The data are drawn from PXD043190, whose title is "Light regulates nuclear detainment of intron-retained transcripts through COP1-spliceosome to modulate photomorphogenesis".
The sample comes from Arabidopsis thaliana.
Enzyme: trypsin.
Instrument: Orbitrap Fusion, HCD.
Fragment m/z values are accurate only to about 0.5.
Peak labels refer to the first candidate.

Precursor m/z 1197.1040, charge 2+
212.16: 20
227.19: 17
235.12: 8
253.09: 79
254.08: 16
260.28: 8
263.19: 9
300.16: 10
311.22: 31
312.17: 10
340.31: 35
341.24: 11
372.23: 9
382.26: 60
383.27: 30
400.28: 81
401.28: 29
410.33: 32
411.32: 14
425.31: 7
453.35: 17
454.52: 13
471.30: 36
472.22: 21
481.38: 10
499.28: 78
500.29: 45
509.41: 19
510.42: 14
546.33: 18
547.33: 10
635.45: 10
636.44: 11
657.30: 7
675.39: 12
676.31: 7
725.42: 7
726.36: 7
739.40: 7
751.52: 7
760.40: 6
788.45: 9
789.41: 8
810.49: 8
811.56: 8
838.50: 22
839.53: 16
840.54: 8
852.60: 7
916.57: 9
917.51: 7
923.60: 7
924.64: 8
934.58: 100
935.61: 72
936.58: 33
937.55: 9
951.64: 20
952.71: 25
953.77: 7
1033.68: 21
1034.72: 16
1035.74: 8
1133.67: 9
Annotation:
| m/z | ion |
|---|---|
| 235.12 | b2-H2O |
| 253.09 | b2 |
| 260.28 | y2 |
| 372.23 | a3 |
| 382.26 | b3-H2O |
| 400.28 | b3 |
| 401.28 | b3 iso1 |
| 471.30 | a4 |
| 481.38 | b4-H2O |
| 499.28 | b4 |
| 635.45 | y5 |
| 725.42 | b6 |
| 810.49 | a7 |
| 838.50 | b7 |
| 916.57 | y8-H2O |
| 923.60 | a8 |
| 934.58 | y8 |
| 935.61 | y8 iso1 |
| 951.64 | b8 |
| 1033.68 | y9 |
| 1034.72 | y9 iso1 |
Leading candidate: HDFVPELIPNVVVPSDMDELK (high)
Modifications: none; Formula: C108H169N25O34S; Calculated monoisotopic mass: 2392.1984 Da; Precursor error: -2.1 ppm; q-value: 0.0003; Neutral mass: 2392.193 Da